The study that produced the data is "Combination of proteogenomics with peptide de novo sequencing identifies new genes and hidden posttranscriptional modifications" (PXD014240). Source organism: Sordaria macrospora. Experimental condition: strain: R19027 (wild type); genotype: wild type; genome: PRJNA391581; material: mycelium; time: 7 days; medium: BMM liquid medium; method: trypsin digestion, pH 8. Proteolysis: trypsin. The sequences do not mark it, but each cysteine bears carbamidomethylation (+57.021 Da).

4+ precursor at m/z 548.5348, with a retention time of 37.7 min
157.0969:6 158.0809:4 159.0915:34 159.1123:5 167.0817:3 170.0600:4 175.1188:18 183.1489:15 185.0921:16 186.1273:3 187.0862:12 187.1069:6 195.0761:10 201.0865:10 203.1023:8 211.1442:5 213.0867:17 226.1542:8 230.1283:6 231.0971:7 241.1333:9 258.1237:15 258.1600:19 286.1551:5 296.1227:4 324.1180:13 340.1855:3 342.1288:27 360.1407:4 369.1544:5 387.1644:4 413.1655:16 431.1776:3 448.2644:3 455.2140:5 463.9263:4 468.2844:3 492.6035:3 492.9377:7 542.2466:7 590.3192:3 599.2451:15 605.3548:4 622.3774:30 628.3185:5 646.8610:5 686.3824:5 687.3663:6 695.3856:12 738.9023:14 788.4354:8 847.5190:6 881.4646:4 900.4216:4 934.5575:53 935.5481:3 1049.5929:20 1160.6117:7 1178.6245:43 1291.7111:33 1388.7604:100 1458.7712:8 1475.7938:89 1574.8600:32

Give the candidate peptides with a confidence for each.
* ETEAWVSPIEDSPKPPPRR, very high

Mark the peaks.
  157.0969 internal SP-CO
  159.0915 W immonium
  159.1123 internal VS-CO
  167.0817 internal SP-H2O
  175.1188 y1
  183.1489 internal PI-CO
  185.0921 internal SP
  187.1069 internal VS
  201.0865 internal EA
  203.1023 a2
  211.1442 internal PI
  213.0867 b2-H2O
  226.1542 internal PK
  230.1283 internal AW-CO
  231.0971 b2
  258.1237 internal AW
  258.1600 internal WV-CO
  286.1551 internal WV
  340.1855 internal PIE
  342.1288 b3-H2O
  360.1407 b3
  369.1544 internal EAW-H2O
  387.1644 internal EAW
  413.1655 b4-H2O
  431.1776 b4
  448.2644 internal PPPR
  455.2140 internal PIED
  492.6035 y13+++
  542.2466 internal PIEDS
  599.2451 b5-H2O
  605.3548 y5-NH3
  622.3774 y5
  847.5190 y7
  934.5575 y8
  1049.5929 y9
  1160.6117 y10-H2O
  1178.6245 y10
  1291.7111 y11
  1388.7604 y12
  1458.7712 y13-NH3
  1475.7938 y13
  1574.8600 y14

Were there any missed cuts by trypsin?
1, namely after R18.

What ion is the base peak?
m/z 1388.7604 represents y12, namely the last 12 residues (PIEDSPKPPPRR), charge 1+.

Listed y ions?
y1, y5, y7, y8, y9, y10, y11, y12, y13 and y14.

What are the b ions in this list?
b2, b3 and b4.